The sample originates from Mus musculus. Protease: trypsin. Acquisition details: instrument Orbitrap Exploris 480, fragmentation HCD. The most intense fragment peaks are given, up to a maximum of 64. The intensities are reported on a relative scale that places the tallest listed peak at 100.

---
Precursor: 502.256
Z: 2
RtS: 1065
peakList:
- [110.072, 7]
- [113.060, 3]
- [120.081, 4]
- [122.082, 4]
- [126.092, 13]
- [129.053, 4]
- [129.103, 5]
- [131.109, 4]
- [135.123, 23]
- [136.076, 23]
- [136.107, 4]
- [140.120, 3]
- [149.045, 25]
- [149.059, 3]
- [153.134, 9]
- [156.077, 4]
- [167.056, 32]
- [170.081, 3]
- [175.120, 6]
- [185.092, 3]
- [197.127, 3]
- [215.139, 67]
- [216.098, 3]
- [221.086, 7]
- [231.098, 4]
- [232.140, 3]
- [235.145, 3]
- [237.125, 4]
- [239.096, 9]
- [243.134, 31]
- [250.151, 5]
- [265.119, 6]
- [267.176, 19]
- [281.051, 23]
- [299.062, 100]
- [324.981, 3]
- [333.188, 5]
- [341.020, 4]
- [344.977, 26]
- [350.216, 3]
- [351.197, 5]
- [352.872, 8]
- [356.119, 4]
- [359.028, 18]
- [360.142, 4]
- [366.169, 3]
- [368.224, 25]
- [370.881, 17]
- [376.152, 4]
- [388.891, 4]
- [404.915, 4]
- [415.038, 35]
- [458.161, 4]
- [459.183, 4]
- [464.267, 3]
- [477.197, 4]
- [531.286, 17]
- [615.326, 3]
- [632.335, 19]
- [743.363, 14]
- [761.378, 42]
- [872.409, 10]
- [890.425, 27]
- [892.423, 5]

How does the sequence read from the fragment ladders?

Neutral precursor mass: 1002.497 Da, from m/z 502.256 at charge 2+.

Stepping through the y ions from the C-terminus, beginning from water plus a proton (19.018):
y1 153.134: +134.116 = K(+6.02)
y2 267.176: +114.042 = N
y3 368.224: +101.048 = T
y4 531.286: +163.062 = Y
y5 632.335: +101.049 = T
y6 761.378: +129.043 = E
y7 890.425: +129.047 = E
What is left from the last y ion to MH+: 113.08 = L/I

So the match is LEETYTNK[Label:13C(6)], and its mass works out to 1002.497 Da. Caveat: nothing in these steps tells L from I.

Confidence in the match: high, 99%
Ions assigned:
153.134 → y1
267.176 → y2
368.224 → y3
531.286 → y4
632.335 → y5
761.378 → y6
890.425 → y7
243.134 → b2
135.123 → y1-H2O
136.107 → y1-NH3
250.151 → y2-NH3
350.216 → y3-H2O
351.197 → y3-NH3
743.363 → y6-H2O
872.409 → y7-H2O
215.139 → a2
216.098 → int. TN
231.098 → int. ET
237.125 → int. TY-CO
265.119 → int. TY
360.142 → int. EET
366.169 → int. TYT
136.076 → immonium Y